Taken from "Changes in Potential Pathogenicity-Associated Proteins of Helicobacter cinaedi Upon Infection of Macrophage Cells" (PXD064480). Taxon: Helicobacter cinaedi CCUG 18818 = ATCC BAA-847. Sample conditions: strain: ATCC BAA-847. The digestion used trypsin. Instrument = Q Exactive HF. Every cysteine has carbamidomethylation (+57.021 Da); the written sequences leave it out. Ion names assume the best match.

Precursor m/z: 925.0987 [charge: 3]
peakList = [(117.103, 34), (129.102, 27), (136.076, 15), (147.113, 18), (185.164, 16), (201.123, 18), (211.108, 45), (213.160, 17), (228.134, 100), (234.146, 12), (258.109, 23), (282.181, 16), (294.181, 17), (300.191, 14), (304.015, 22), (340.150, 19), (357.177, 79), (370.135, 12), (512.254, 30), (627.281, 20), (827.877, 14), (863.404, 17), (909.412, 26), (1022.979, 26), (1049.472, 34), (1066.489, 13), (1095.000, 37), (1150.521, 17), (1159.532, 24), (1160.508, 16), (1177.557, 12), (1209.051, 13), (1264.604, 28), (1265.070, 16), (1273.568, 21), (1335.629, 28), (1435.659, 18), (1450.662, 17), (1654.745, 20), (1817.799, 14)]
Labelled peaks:
y1-H2O 129.102
imm Y 136.076
y1 147.113
b2-NH3 211.108
b2 228.134
int QE 258.109
y2 294.181
b3-NH3 340.150
b3 357.177
y4 512.254
y5 627.281
y15++ 827.877
y7 863.404
y16++ 909.412
y19++ 1022.979
y9 1049.472
y20++ 1066.489
y21++ 1095.000
y22-H2O++ 1150.521
y22++ 1159.532
y10 1177.557
y23++ 1209.051
y11 1264.604
y24-NH3++ 1265.070
y24++ 1273.568
y12 1335.629
y13 1450.662
y15 1654.745
y16 1817.799
Top hit: VQEVEGSGGIYGFDASKGEHVDSMFK 0.99
Precursor error: +1.5 ppm
Matched intensity: 80%
Observed mass: 2772.274 Da
Order not shown by the fragments: V1-Q2, G8-I10, G12-F13, G18-E19, H20-V21, S23-M24